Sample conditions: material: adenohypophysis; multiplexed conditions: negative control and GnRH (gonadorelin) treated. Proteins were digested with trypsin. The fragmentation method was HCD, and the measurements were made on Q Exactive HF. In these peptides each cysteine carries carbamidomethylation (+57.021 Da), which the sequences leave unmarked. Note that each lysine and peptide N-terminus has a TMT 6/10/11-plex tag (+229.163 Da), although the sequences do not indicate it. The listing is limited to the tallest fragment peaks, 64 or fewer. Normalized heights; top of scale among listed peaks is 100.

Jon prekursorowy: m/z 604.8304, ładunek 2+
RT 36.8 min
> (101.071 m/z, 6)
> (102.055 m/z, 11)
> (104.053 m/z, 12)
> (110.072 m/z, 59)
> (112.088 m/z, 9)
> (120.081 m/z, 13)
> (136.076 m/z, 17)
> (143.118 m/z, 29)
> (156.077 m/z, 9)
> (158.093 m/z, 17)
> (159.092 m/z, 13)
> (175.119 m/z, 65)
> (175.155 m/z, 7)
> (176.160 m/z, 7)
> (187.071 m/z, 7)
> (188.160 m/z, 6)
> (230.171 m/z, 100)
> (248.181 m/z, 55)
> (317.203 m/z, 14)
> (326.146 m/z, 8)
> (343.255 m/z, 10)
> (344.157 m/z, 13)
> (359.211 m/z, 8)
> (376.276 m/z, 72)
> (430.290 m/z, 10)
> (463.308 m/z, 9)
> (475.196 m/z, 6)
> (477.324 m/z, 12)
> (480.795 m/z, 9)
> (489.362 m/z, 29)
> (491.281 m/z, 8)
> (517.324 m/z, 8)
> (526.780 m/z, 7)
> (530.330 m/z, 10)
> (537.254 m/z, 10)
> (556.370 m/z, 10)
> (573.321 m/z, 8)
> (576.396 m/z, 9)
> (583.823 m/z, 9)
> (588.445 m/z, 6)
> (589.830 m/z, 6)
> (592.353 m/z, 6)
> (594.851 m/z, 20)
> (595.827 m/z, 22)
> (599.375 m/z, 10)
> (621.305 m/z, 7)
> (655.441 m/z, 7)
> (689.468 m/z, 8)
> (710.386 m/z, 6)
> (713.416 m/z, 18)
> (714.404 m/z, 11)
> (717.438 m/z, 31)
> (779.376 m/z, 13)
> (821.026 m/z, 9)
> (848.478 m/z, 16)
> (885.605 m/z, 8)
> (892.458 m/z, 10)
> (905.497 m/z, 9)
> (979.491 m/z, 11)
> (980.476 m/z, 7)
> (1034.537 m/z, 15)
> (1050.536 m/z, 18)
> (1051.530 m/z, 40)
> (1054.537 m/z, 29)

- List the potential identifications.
  SLSSLMGER
Confidence: almost certain, 99%

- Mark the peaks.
  102.055 is imm E; 104.053 is imm M; 112.088 is imm R-NH3; 158.093 is y1-NH3; 175.119 is y1; 230.171 is tag ion; 317.203 is b1; 344.157 is y3-NH3; 430.290 is b2; 475.196 is y4-NH3; 517.324 is b3; 595.827 is precursor-H2O++; 717.438 is b5; 779.376 is y7; 848.478 is b6; 892.458 is y8; 905.497 is b7; 1034.537 is b8

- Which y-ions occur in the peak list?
  y1, y7 and y8.

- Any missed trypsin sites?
  Count: 0.